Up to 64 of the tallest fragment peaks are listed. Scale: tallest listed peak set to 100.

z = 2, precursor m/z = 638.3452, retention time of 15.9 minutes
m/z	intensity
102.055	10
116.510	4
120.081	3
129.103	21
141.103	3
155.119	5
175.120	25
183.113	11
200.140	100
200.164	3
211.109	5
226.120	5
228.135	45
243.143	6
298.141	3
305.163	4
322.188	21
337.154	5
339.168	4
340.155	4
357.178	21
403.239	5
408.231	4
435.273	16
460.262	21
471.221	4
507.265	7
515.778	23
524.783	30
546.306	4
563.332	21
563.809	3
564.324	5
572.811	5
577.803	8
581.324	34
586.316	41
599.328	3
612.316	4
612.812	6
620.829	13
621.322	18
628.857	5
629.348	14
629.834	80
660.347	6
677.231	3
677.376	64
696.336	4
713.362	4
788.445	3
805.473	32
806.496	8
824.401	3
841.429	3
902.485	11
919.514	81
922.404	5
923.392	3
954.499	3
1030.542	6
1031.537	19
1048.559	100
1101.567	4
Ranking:
1. NLENKNQLFR, 99%
Modifications: none; Elemental formula: C55H90N18O17; Precursor error: +2.1 ppm; Explained intensity: 79%; Backbone bonds with an ion: 9 of 9; Source protein: Adenylosuccinate synthetase (purA, A0A1M6D4E7); Precursor neutral mass: 1274.676 Da
What each peak is: 102.055 Imm-E; 120.081 Imm-F; 175.120 y1; 200.140 a2; 211.109 b2-NH3; 228.135 b2; 305.163 y2-NH3; 322.188 y2; 339.168 b3-H2O; 340.155 b3-NH3; 357.178 b3; 403.239 y6 2+; 435.273 y3; 460.262 y7 2+; 471.221 b4; 515.778 y8-H2O 2+; 524.783 y8 2+; 546.306 y4-NH3; 563.332 y4; 572.811 y9-NH3 2+; 581.324 y9 2+; 629.834 precursor-NH3 2+; 660.347 y5-NH3; 677.376 y5; 696.336 b6-NH3; 713.362 b6; 788.445 y6-NH3; 805.473 y6; 824.401 b7-NH3; 902.485 y7-NH3; 919.514 y7; 954.499 b8; 1030.542 y8-H2O; 1031.537 y8-NH3; 1048.559 y8; 1101.567 b9

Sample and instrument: The material is from Desulfofundulus sp. TPOSR. Recorded for this sample: strain: TPOSR (DSM 110707); genome: GCF_011393055.1; material: cells; treatment: methanol (20 mM) as electron donor; time: mid-exponential phase. Digest: trypsin. The fragmentation method was HCD, and the measurements were made on Orbitrap Exploris 480.